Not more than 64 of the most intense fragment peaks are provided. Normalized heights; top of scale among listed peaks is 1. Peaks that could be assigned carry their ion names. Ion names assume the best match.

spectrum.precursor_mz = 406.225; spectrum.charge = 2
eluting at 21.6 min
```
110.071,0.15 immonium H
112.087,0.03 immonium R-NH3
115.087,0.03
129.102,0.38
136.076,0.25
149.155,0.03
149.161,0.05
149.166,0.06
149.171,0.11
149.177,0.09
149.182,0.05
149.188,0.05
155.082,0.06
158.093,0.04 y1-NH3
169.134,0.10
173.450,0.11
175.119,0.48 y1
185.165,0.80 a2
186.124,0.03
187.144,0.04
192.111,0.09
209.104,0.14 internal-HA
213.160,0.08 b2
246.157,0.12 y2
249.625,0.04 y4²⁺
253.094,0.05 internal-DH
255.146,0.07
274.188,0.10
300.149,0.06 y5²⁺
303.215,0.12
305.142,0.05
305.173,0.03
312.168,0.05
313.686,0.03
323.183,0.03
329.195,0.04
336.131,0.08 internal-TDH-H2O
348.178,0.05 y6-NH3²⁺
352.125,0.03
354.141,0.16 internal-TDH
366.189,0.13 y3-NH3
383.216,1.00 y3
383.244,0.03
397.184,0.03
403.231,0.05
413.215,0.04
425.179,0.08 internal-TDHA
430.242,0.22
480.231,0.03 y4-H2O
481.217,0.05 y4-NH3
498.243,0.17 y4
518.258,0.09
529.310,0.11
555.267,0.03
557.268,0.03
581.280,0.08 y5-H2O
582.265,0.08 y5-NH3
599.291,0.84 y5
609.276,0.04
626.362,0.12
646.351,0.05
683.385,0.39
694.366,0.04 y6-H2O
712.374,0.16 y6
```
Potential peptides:
1. VITDHAR, 0.99
Modified residues: none
Chemical formula: C34H58N12O11
Explained intensity: 60%
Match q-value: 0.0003
Precursor neutral mass: 810.435 Da
Order not fixed by the main ion series: none

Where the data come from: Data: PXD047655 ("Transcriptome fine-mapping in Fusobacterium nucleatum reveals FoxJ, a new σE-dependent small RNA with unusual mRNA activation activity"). The sample was prepared from Fusobacterium nucleatum subsp. nucleatum ATCC 23726. Recorded for this sample: strain: ATCC 23726; material: cells; genome: NZ_CP028109.1. The sample was digested using trypsin. Run on Orbitrap Fusion, fragmented with HCD.